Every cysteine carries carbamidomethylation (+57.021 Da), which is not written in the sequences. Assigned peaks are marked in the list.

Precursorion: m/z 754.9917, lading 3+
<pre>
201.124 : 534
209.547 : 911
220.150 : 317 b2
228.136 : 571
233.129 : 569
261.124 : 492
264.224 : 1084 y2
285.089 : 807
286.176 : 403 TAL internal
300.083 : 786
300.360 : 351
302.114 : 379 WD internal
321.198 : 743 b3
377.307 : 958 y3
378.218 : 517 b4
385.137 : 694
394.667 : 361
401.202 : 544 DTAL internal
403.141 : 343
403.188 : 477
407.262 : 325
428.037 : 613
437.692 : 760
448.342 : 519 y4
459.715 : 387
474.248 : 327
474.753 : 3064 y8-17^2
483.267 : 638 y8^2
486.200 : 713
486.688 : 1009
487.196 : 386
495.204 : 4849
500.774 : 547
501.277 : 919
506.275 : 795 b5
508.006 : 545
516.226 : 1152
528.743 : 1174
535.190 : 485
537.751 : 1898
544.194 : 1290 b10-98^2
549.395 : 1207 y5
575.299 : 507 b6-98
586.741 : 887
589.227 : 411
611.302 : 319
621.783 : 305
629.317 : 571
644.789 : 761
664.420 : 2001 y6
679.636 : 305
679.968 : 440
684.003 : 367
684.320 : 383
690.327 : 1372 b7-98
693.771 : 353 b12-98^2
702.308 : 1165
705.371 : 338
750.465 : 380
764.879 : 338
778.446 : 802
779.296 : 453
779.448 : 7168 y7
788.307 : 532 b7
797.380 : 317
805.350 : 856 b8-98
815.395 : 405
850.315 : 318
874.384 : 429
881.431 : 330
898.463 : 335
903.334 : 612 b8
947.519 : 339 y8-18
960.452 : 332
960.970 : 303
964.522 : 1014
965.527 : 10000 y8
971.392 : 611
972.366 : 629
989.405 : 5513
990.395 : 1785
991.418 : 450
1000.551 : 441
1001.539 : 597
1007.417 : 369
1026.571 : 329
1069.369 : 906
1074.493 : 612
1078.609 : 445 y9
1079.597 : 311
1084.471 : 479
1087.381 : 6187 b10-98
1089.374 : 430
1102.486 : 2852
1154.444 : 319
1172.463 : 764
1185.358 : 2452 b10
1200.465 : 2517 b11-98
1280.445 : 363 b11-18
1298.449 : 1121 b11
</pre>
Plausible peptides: {"R[Label:13C(6)]GTGQS[Phospho]DDS[Phospho]DIWDDTALIK[Label:2H(4)]": "99%"}
Error: +2.0 ppm
Share of listed intensity explained: 48%
Backbone bonds with an ion: 14 of 18
Source protein: Survival motor neuron protein (SMN1, Q16637)
Location: 23-41
Species: Homo sapiens
Residues the ladder does not order: R1-G2, S6-D7, S9-D10, I18-K19

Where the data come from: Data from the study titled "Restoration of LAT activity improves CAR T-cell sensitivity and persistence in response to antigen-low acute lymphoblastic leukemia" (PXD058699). The sample is from Homo sapiens. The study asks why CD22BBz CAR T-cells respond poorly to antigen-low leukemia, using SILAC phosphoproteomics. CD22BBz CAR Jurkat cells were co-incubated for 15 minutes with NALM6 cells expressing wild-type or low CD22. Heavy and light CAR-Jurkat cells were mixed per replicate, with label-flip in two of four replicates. The sample: strain: Jurkat (CD22BBz CAR clone) co-incubated with NALM6; material: cells; time: 15 min co-incubation; extract: phosphopeptides (TiO2 and Fe-NTA enrichment); fraction: high pH fraction 11. Digest: trypsin. Peptides were fragmented with HCD and the spectra were recorded on Q Exactive HF-X.